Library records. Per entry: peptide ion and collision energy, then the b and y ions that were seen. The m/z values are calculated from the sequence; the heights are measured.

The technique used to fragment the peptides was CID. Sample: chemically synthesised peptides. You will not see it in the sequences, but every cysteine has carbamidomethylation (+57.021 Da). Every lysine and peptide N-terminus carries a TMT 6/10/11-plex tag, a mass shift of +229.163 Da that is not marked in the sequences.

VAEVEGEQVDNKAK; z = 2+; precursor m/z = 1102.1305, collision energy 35
329.239 [5] = b1; 376.276 [11] = y1; 400.276 [7] = b2; 447.313 [7] = y2; 529.318 [30] = b3; 628.387 [21] = b4; 630.887 [3] = y7++; 723.919 [14] = y9++; 757.429 [38] = b5; 788.441 [7] = y10++
804.571 [7] = y3; 814.451 [9] = b6; 837.975 [9] = y11++; 878.978 [10] = b12++; 902.496 [7] = y12++; 914.496 [17] = b13++; 918.614 [100] = y4; 938.015 [12] = y13++; 943.493 [27] = b7; 1033.641 [24] = y5
1071.552 [31] = b8; 1132.709 [10] = y6; 1170.620 [13] = b9; 1260.768 [9] = y7; 1285.647 [69] = b10; 1389.810 [4] = y8; 1399.690 [4] = b11; 1446.832 [32] = y9; 1575.874 [16] = y10; 1674.943 [9] = y11
1756.948 [5] = b12; 1803.985 [6] = y12; 1827.985 [7] = b13; 1875.022 [8] = y13

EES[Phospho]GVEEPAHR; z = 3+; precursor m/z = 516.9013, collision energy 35
156.593 [1] = y2++; 175.119 [12] = y1; 240.638 [50] = y4++; 305.159 [8] = y5++; 312.178 [6] = y2; 359.213 [4] = b1; 369.680 [35] = y6++; 383.215 [9] = y3; 419.214 [7] = y7++; 447.725 [14] = y8++
480.268 [100] = y4; 488.255 [23] = b2; 531.224 [6] = y9++; 609.310 [27] = y5; 655.254 [20] = b3; 687.792 [12] = b10++; 712.275 [9] = b4; 738.353 [29] = y6; 811.344 [40] = b5; 837.421 [2] = y7
940.386 [14] = b6; 1069.429 [7] = b7

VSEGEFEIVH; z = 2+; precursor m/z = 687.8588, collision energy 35
255.145 [13] = y2; 329.239 [5] = b1; 368.229 [4] = y3; 415.706 [2] = y7++; 416.271 [2] = b2; 497.272 [3] = y4; 523.743 [7] = y9++; 545.313 [9] = b3; 602.335 [6] = b4; 644.340 [27] = y5
731.377 [32] = b5; 773.383 [2] = y6; 830.404 [5] = y7; 878.446 [11] = b6; 959.447 [2] = y8; 1007.488 [60] = b7; 1046.479 [9] = y9; 1120.572 [61] = b8; 1219.641 [100] = b9

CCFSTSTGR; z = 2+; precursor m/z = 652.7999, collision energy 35
210.614 [2] = y4++; 232.140 [9] = y2; 304.654 [2] = y6++; 333.188 [10] = y3; 390.201 [63] = b1; 420.220 [27] = y4; 458.203 [1] = y8++; 521.268 [29] = y5; 550.232 [53] = b2; 608.300 [56] = y6
697.300 [70] = b3; 755.368 [43] = y7; 784.332 [67] = b4; 885.380 [90] = b5; 915.399 [100] = y8; 972.412 [53] = b6; 1073.459 [39] = b7; 1130.481 [53] = b8

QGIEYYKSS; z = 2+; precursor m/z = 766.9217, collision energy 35
357.205 [2] = y4++; 358.229 [14] = b1; 415.250 [15] = b2; 528.334 [12] = b3; 550.340 [15] = y3; 588.311 [2] = y8++; 657.377 [26] = b4; 670.884 [100] = b7++; 713.403 [20] = y4; 714.400 [27] = b8++
820.440 [9] = b5; 876.466 [17] = y5; 983.504 [9] = b6; 1005.509 [16] = y6; 1118.593 [3] = y7; 1175.615 [22] = y8; 1340.761 [1] = b7